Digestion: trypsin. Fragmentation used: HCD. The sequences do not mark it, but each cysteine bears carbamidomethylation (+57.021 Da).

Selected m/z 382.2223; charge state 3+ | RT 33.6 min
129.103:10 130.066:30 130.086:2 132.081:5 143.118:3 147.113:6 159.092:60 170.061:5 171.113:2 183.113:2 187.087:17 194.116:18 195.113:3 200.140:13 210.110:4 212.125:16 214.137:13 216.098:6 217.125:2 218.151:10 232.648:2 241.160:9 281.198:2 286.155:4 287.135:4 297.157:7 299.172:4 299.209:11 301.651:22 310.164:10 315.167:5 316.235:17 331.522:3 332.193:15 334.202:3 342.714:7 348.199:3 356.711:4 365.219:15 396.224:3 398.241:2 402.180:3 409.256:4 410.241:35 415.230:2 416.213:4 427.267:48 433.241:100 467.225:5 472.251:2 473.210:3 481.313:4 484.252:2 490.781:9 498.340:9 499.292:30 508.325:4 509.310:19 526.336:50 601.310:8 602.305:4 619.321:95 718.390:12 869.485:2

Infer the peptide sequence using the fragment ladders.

The 3+ precursor ion, m/z 382.2223, has neutral mass 1143.645 Da.

y series | from C-terminus | start H2O + H+ (19.018):
y1 147.113: +128.095 = K
y2 218.151: +71.038 = A
y3 332.193: +114.042 = N
y4 433.241: +101.048 = T
y5 619.321: +186.080 = W
y6 718.390: +99.069 = V
Mass difference, last y ion to MH+: 426.26 = a gap, left open

b ladder, starting at 1.007 for a proton, read from the N-terminus:
b 299.209: +298.202 = a gap, left open
b 427.267: +128.058 = Q
b 526.336: +99.069 = V

What the steps support is [gap 298.202]QVWTNAK; they leave the rest open.

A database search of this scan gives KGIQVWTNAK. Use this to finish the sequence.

298.202: KGI, 298.200 by calculation
Calculated mass 1143.640 Da; observed 1143.645 Da.

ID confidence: 99%
Ion assignments:
147.113 → y1
218.151 → y2
332.193 → y3
433.241 → y4
217.125 → y4++
619.321 → y5
310.164 → y5++
718.390 → y6
299.209 → b3
427.267 → b4
214.137 → b4++
526.336 → b5
356.711 → b6++
129.103 → y1-H2O
130.086 → y1-NH3
200.140 → y2-H2O
315.167 → y3-NH3
415.230 → y4-H2O
416.213 → y4-NH3
601.310 → y5-H2O
301.651 → y5-NH3++
281.198 → b3-H2O
409.256 → b4-H2O
410.241 → b4-NH3
508.325 → b5-H2O
509.310 → b5-NH3
348.199 → b6-NH3++
498.340 → a5
143.118 → int(GI-CO)
171.113 → int(GI)
216.098 → int(TN)
286.155 → int(VW)
287.135 → int(TNA)
299.172 → int(GIQ)
398.241 → int(GIQV)
402.180 → int(WTN)
159.092 → immonium W